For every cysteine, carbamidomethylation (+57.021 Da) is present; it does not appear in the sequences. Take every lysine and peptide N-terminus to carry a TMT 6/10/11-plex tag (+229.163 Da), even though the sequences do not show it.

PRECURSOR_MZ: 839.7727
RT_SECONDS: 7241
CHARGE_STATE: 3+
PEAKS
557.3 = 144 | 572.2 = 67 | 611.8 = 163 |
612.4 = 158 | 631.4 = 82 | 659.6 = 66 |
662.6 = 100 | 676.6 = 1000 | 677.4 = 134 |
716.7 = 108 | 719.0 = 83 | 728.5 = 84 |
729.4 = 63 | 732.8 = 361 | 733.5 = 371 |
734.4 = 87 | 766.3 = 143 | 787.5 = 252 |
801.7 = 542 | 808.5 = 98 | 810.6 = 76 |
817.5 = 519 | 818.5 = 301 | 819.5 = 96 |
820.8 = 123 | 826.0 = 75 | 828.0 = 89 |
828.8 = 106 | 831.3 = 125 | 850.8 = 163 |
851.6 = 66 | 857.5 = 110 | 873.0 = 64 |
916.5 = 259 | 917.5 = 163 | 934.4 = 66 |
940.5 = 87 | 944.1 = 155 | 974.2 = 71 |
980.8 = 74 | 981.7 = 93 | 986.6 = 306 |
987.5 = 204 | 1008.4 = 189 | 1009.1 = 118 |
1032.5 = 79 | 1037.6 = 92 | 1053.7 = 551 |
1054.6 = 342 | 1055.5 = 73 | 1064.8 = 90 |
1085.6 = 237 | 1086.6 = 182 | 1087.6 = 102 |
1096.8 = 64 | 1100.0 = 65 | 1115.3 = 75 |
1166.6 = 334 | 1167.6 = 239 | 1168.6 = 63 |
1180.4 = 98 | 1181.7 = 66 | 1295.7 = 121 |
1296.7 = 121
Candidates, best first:
  NVEGVEEVHELHVWQLAGSR | 99%
Elemental formula: C108[13C]4H174N31[15N]O34; Calculated monoisotopic mass: 2516.2975 Da; Explained intensity: 65%; Backbone bonds with an ion: 13 of 19; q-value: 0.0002; Protein match: Proton-coupled zinc antiporter SLC30A1 (SLC30A1, Q9Y6M5); Location: 362-381
Annotated peaks: 572.2: b3 | 611.8: b9++ | 631.4: y6 | 676.6: b10++ | 728.5: b5 | 732.8: b11++ | 766.3: y13++ | 801.7: b12++ | 817.5: y7 | 818.5: y7 isotope | 831.3: y14++ | 850.8: b13++ | 857.5: b6 | 916.5: y8 | 917.5: y8 isotope | 944.1: b14++ | 986.6: b7 | 987.5: b7 isotope | 1053.7: y9 | 1054.6: y9 isotope | 1064.8: b16++ | 1085.6: b8 | 1086.6: b8 isotope | 1100.0: b17++ | 1166.6: y10 | 1167.6: y10 isotope | 1295.7: y11 | 1296.7: y11 isotope

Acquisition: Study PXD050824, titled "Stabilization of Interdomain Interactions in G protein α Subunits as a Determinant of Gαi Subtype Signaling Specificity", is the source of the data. The sample originates from Homo sapiens. Protease used: trypsin. Acquisition: CID on Orbitrap Fusion. Fragment masses are of low resolution, good to about 0.5 m/z.